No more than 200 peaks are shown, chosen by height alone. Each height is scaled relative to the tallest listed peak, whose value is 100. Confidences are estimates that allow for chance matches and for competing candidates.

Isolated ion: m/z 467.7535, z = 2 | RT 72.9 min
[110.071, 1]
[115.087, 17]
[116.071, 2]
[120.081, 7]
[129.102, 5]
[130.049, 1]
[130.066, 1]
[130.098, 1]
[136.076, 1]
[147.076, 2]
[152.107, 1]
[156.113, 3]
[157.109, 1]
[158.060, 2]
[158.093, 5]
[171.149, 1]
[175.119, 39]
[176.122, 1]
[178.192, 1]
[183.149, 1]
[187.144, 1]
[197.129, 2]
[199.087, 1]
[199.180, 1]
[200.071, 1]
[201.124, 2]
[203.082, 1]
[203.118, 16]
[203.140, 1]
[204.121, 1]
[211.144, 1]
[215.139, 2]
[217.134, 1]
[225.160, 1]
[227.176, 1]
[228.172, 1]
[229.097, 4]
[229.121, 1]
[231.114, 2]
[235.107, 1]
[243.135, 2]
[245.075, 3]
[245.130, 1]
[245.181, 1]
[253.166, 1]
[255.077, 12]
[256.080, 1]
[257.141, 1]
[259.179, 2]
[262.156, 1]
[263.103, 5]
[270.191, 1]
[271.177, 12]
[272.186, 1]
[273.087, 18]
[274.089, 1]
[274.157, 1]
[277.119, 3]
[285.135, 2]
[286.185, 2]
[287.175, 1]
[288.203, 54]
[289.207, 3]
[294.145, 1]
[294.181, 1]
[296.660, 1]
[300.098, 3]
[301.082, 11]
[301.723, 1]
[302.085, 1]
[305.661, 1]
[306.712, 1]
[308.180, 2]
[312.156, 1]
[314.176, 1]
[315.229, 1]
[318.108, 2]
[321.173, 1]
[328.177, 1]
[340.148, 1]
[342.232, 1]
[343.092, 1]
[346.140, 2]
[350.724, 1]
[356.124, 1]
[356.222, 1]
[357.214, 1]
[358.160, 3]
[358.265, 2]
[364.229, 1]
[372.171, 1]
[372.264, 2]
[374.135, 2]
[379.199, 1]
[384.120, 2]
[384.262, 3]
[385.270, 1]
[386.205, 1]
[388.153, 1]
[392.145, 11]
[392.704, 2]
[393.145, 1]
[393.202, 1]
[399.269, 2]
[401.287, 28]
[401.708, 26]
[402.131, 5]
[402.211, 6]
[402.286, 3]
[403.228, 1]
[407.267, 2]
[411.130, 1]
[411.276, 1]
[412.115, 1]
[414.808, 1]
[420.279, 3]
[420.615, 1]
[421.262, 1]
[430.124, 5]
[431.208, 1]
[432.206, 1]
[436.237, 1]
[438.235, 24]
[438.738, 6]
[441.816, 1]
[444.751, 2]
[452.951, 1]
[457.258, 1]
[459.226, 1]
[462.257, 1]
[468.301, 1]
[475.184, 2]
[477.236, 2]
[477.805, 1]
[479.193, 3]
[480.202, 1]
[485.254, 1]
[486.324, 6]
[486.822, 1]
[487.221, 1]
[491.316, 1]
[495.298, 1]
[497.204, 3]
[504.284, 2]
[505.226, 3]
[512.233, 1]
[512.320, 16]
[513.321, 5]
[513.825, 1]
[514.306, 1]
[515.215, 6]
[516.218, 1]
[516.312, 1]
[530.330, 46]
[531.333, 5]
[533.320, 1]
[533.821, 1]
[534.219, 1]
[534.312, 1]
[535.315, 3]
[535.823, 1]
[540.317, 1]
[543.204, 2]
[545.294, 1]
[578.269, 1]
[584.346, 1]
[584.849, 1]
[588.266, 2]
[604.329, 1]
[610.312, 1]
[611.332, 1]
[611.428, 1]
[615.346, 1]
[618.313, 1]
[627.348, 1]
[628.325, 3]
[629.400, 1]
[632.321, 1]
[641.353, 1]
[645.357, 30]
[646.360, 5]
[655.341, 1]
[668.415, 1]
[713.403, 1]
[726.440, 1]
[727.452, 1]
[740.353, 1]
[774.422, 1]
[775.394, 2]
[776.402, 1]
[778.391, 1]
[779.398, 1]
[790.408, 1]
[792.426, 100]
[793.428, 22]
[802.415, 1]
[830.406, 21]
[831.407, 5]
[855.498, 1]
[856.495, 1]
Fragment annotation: 175.119 is y1, 288.203 is y2, 401.287 is y3, 530.330 is y4, 645.357 is y5, 792.426 is y6, 534.219 is b4, 157.109 is y1-H2O, 158.093 is y1-NH3, 270.191 is y2-H2O, 271.177 is y2-NH3, 384.262 is y3-NH3, 512.320 is y4-H2O, 627.348 is y5-H2O, 628.325 is y5-NH3, 314.176 is y5-H2O(2+), 774.422 is y6-H2O, 775.394 is y6-NH3, 388.153 is b3-NH3, 115.087 is a1, 262.156 is a2, 199.180 is internal IL-CO, 215.139 is internal EI-CO, 227.176 is internal IL, 235.107 is internal FD-CO, 243.135 is internal EI, 245.075 is internal DE, 263.103 is internal FD, 340.148 is internal DEI-H2O, 358.160 is internal DEI, 374.135 is internal FDE-H2O, 392.145 is internal FDE, 505.226 is internal FDEI, 120.081 is imm. F, 176.122 is y1 13C, 289.207 is y2 13C, 393.145 is internal FDE 13C, 513.321 is y4-H2O 13C, 531.333 is y4 13C, 646.360 is y5 13C, 776.402 is y6-NH3 13C, 793.428 is y6 13C
Putative IDs: {"(me2)-NFDEILR": "90%"}
Modifications: dimethylation on the N-terminus
Calculated mass: 933.4920 Da
Precursor mass error: +0.5 ppm
Cleavages seen: 6 of 6
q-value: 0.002
Neutral mass: 933.492 Da
Order not fixed by the main ion series: none

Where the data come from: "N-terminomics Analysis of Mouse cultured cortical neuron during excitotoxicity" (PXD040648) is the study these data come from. Sample source (organism): Mus musculus. Conditions of this sample: strain: C57BL/6; material: primary cortical neurons (embryonic, 7 days in vitro); medium: neurobasal medium with B27; extract: N-terminal peptide enrichment (TAILS); fraction: fraction 2. The digest was prepared with trypsin. How were the spectra acquired? On LTQ Orbitrap, using HCD.